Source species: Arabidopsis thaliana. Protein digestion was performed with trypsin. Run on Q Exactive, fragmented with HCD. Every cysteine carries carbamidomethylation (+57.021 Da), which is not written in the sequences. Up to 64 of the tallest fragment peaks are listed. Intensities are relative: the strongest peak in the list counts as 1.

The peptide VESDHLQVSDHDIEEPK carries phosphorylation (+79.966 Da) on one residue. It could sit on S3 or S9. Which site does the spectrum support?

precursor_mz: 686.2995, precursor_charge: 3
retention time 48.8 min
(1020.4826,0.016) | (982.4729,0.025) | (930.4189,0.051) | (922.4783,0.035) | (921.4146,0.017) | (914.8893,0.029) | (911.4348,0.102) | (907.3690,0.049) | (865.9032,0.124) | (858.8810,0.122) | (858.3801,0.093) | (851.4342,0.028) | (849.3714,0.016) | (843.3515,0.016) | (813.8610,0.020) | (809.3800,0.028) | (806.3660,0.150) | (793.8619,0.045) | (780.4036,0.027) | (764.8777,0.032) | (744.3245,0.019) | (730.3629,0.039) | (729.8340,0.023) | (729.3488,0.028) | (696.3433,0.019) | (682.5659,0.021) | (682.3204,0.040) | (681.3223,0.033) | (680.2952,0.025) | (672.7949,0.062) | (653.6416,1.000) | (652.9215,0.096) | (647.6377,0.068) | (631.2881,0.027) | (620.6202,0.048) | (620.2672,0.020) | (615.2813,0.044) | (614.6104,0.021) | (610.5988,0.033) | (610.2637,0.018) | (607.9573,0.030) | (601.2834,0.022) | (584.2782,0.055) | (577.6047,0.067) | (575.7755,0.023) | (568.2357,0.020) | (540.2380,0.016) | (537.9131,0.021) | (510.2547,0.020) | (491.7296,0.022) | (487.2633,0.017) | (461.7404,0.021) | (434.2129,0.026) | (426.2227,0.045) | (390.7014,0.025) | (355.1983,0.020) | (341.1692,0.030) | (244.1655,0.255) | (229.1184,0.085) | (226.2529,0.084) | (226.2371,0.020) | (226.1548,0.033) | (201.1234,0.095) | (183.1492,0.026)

The site is S9: VESDHLQVS(+79.97)DHDIEEPK. ion(s): b6 2+ at 341.1692, b6 at 681.3223 and b7 at 809.3800 | fits: S9 | does not fit: S3.

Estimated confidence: 99%
Ions assigned:
- 244.17: y2 +PK
- 730.36: y6
- 434.21: y7 2+ +H
- 491.73: y8 2+ +D
- 813.86: y13 2+
- 914.89: y15 2+ +SD
- 610.26: y15 3+
- 229.12: b2 +VE
- 568.24: b5 +SDH
- 681.32: b6 +L
- 341.17: b6 2+
- 809.38: b7 +Q
- 907.37: b15 2+
- 226.15: y2-H2O
- 355.20: y3-H2O
- 575.78: y10-H3PO4 2+
- 696.34: y12-H3PO4 2+
- 764.88: y13-H3PO4 2+
- 865.90: y15-H3PO4 2+
- 930.42: y16-H3PO4 2+
- 615.28: b11-H3PO4 2+
- 672.79: b12-H3PO4 2+
- 793.86: b14-H3PO4 2+
- 858.38: b15-H3PO4 2+
- 201.12: a2
- 540.24: a5
- 653.64: precursor-H3PO4 3+
- 680.30: precursor-H2O 3+
- 610.60: y15 3+ isotope
- 858.88: b15-H3PO4 2+ isotope